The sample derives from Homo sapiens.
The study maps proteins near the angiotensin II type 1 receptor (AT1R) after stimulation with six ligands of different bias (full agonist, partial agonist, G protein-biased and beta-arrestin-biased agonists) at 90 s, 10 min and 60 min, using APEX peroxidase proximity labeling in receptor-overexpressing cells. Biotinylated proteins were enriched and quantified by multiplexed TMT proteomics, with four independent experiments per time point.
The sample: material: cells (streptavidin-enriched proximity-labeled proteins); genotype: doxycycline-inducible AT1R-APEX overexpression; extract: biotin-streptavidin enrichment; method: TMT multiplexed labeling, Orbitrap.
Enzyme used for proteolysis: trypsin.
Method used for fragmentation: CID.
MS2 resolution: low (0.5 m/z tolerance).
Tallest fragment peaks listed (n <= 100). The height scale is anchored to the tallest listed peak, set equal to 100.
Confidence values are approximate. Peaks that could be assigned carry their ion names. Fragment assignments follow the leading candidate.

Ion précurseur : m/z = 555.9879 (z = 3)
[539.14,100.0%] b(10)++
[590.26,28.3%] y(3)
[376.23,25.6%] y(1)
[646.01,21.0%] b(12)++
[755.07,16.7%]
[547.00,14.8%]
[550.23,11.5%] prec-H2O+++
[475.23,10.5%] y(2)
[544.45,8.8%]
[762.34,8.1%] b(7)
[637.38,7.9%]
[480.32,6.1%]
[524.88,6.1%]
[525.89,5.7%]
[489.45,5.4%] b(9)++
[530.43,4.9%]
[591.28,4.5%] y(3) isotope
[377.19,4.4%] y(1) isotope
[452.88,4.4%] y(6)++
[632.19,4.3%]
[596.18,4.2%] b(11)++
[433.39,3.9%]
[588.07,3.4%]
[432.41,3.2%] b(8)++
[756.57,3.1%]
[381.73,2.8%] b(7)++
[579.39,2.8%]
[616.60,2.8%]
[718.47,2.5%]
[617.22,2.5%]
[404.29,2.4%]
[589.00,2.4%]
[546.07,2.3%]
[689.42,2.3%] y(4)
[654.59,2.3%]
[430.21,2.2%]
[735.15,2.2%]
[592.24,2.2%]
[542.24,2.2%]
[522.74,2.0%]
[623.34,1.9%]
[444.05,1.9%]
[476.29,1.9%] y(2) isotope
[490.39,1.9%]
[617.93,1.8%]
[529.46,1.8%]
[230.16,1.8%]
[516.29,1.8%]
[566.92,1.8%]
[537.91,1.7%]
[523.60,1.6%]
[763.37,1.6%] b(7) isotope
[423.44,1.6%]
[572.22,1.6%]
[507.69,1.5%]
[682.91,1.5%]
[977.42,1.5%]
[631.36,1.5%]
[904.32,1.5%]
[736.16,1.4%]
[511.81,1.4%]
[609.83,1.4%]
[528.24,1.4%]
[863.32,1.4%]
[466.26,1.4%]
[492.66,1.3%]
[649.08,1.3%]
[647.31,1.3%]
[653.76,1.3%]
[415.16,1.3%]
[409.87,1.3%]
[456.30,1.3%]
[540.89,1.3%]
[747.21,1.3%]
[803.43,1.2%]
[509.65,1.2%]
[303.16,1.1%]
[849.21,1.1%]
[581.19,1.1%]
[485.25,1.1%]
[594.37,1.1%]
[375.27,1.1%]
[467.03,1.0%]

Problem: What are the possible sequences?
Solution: HNINIGITNVDVK[TMT6plex]
Probability correct: 99%

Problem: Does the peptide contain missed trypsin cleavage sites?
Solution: Zero.

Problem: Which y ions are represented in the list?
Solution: y1, y2, y3, y4 and y6.

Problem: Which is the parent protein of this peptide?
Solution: Choline/ethanolamine transporter FLVCR1 (FLVCR1, Q9Y5Y0), residues 518 to 530.

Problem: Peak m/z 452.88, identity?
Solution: mz=452.88; ion=y(6)++; description=the last 6 residues (TNVDVK), charge 2+